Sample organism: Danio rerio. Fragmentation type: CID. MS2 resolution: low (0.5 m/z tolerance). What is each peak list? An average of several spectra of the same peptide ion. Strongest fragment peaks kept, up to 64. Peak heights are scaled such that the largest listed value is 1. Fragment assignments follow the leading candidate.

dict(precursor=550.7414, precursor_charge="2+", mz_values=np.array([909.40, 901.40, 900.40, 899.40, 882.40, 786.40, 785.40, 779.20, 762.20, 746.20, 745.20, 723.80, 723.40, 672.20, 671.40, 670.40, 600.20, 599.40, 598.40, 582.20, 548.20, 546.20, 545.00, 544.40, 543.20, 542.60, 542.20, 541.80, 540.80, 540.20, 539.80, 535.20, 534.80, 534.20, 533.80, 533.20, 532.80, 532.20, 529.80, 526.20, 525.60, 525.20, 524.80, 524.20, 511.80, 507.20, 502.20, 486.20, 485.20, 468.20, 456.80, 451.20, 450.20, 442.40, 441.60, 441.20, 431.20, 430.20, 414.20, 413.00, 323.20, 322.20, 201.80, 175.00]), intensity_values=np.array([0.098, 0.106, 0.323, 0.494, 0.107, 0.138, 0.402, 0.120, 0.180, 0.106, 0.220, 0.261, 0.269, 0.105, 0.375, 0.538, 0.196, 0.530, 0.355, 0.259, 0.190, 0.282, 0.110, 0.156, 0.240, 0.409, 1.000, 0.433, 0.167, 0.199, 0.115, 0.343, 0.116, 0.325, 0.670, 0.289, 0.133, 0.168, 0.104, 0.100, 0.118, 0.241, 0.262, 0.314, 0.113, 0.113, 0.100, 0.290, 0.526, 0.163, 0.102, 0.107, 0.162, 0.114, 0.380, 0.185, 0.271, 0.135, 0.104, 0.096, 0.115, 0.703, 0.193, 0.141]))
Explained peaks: 322.20: y(2) +FR, 485.20: y(3) +Y, 599.40: y(4) +N, 670.40: y(5) +A, 785.40: y(6) +D, 899.40: y(7) +N, 450.20: y(7)++, 431.20: b(4), 502.20: b(5) +A, 882.40: y(7)-NH3, 414.20: b(4)-NH3, 909.40: b(8)-NH3, 541.80: p-H2O++, 786.40: y(6) isotope, 900.40: y(7) isotope
Best candidate: SNNDANYFR
Certainty: very strong, 99%
Mods: none
Explained intensity: 31%
Residues whose order the peaks leave open: S1-N2, F8-R9